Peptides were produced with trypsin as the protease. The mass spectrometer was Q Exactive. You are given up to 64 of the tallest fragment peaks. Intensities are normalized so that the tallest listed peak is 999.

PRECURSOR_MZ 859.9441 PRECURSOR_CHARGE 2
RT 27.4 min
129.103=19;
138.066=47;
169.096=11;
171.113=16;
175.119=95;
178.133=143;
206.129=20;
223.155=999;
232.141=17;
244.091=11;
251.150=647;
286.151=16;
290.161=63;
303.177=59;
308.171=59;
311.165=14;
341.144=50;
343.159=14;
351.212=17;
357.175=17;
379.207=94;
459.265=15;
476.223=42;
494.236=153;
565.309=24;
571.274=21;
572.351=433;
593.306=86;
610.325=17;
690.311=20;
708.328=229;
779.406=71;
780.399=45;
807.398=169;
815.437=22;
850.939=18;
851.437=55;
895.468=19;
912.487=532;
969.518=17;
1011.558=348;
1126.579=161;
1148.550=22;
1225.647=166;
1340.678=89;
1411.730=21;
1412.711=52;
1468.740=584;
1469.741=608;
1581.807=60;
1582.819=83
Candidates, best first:
1. HIGADVDVPAGDIGVGAR - almost certain, 99%
Modifications: none
Chemical formula: C73H119N23O25
Theoretical neutral mass: 1717.8747 Da
Explained intensity: 93%
Bond coverage: 13 of 17
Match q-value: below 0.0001
Neutral mass: 1717.874 Da
Stretches of unproven order: A10-D12, G14-V15, G16-A17
Fragment matches: 223.155 a2, 251.150 b2, 1469.741 y16 13C, 1468.740 y16, 912.487 y10, 572.351 y6, 1011.558 y11, 708.328 b7, 807.398 b8, 1225.647 y13, 1126.579 y12, 494.236 b5, 175.119 y1, 379.207 b4, 1340.678 y14, 593.306 b6, 1582.819 y17 13C, 779.406 a8, 290.161 b3-H2O, 1581.807 y17, 308.171 b3, 303.177 y3, 851.437 prec-NH3^2+, 341.144 int(PAGD), 476.223 b5-H2O, 565.309 a6, 815.437 y9, 895.468 y10-NH3, 850.939 prec-H2O^2+, 357.175 int(IGAD), 351.212 a4, 171.113 int(IG), 286.151 y3-NH3, 459.265 y5, 343.159 int(GADV), 244.091 int(GAD), 169.096 int(PA)